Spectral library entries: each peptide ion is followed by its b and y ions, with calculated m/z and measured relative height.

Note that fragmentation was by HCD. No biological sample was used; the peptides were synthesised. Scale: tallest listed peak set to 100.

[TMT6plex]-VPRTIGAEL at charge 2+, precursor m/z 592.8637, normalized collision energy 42
132.102 18 y(1)
261.145 5 y(2)
329.239 100 b(1)
332.182 1 y(3)
342.224 10 b(4)²⁺
389.203 2 y(4)
398.766 2 b(5)²⁺
427.276 14 b(6)²⁺
462.795 14 b(7)²⁺
502.287 2 y(5)
527.316 33 b(8)²⁺
582.393 3 b(3)
603.335 2 y(6)
759.436 3 y(7)
853.546 4 b(6)
856.489 70 y(8)
924.583 4 b(7)
1053.625 2 b(8)

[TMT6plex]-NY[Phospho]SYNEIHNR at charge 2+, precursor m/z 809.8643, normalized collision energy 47
175.119 100 y(1)
289.162 25 y(2)
344.213 48 b(1)
426.221 25 y(3)
539.305 22 y(4)
587.243 21 b(2)
668.347 12 y(5)
674.275 30 b(3)
837.338 10 b(4)
951.381 34 b(5)
1080.424 12 b(6)

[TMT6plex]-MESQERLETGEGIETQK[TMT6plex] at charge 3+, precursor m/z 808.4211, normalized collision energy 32
252.671 2 y(2)²⁺
361.211 45 b(1)
376.276 100 y(1)
490.253 67 b(2)
495.747 28 b(6)²⁺
504.334 46 y(2)
577.285 36 b(3)
605.382 78 y(3)
616.811 19 b(8)²⁺
667.335 3 b(9)²⁺
695.845 10 b(10)²⁺
705.344 57 b(4)
734.425 63 y(4)
760.367 32 b(11)²⁺
788.877 45 b(12)²⁺
795.438 14 y(12)²⁺
834.386 45 b(5)
845.419 21 b(13)²⁺
847.509 12 y(5)
904.530 45 y(6)
909.941 36 b(14)²⁺
923.989 3 y(14)²⁺
960.465 10 b(15)²⁺
967.505 20 y(15)²⁺
990.488 9 b(6)
1024.494 11 b(16)²⁺
1032.026 12 y(16)²⁺
1090.594 25 y(8)
1103.572 6 b(7)
1191.642 22 y(9)
1232.614 12 b(8)
1320.684 8 y(10)
1433.769 10 y(11)
1519.726 11 b(11)
1576.747 15 b(12)
1689.832 5 b(13)
1818.874 6 b(14)

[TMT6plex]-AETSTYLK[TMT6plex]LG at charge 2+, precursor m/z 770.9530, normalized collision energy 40
301.207 86 b(1)
430.250 100 b(2)
531.298 45 b(3)
546.381 77 y(3)
618.330 44 b(4)
659.465 41 y(4)
676.895 56 b(8)²⁺
719.377 74 b(5)
733.437 9 b(9)²⁺
822.529 24 y(5)
882.441 74 b(6)
923.576 18 y(6)
995.525 45 b(7)
1010.608 13 y(7)
1111.656 11 y(8)
1240.699 7 y(9)

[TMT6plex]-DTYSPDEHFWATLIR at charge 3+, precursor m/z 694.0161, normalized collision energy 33
175.119 24 y(1)
288.203 4 y(2)
345.197 6 b(1)
401.287 5 y(3)
446.245 6 b(2)
502.335 12 y(4)
522.293 18 y(8)²⁺
573.372 44 y(5)
586.814 12 y(9)²⁺
587.764 66 b(8)²⁺
609.308 15 b(3)
661.299 27 b(9)²⁺
692.854 5 y(11)²⁺
696.340 38 b(4)
754.338 4 b(10)²⁺
759.451 100 y(6)
789.857 13 b(11)²⁺
906.520 89 y(7)
908.420 65 b(6)
1037.463 77 b(7)
1043.578 12 y(8)

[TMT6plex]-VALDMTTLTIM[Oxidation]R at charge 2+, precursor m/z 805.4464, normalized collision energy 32
175.119 54 y(1)
329.239 100 b(1)
400.276 60 b(2)
513.360 34 b(3)
628.387 97 b(4)
750.418 6 y(6)
759.427 23 b(5)
860.475 26 b(6)
961.523 28 b(7)
982.506 32 y(8)
1074.607 24 b(8)
1097.533 12 y(9)
1175.654 30 b(9)
1210.617 11 y(10)
1281.654 29 y(11)
1435.774 12 b(11)

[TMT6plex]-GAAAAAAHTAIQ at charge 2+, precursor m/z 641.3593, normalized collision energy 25
147.076 11 y(1)
260.160 4 y(2)
425.740 22 b(8)²⁺
432.245 5 y(4)
476.264 47 b(9)²⁺
500.303 2 b(4)
511.783 94 b(10)²⁺
568.325 100 b(11)²⁺
569.304 6 y(5)
571.340 3 b(5)
640.341 2 y(6)
713.414 17 b(7)
850.473 6 b(8)

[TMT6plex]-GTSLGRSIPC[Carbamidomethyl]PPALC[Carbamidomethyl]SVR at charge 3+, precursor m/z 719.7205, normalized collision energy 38
175.119 100 y(1)
274.187 5 y(2)
287.192 5 b(1)
361.219 5 y(3)
388.239 11 b(2)
401.243 42 b(6)²⁺
401.716 5 y(7)²⁺
444.759 32 b(7)²⁺
450.242 47 y(8)²⁺
475.271 16 b(3)
501.301 37 b(8)²⁺
521.250 11 y(4)
549.827 11 b(9)²⁺
588.355 21 b(4)
629.842 95 b(10)²⁺
634.334 5 y(5)
645.377 16 b(5)
678.369 16 b(11)²⁺
705.371 32 y(6)
726.895 11 b(12)²⁺
762.414 53 b(13)²⁺
802.424 37 y(7)
818.956 21 b(14)²⁺
885.461 16 y(16)²⁺
898.971 16 b(15)²⁺
899.477 84 y(8)
935.985 5 y(17)²⁺
942.487 16 b(16)²⁺
992.021 11 b(17)²⁺
1059.507 11 y(9)
1156.560 68 y(10)
1269.644 5 y(11)
1356.676 5 y(12)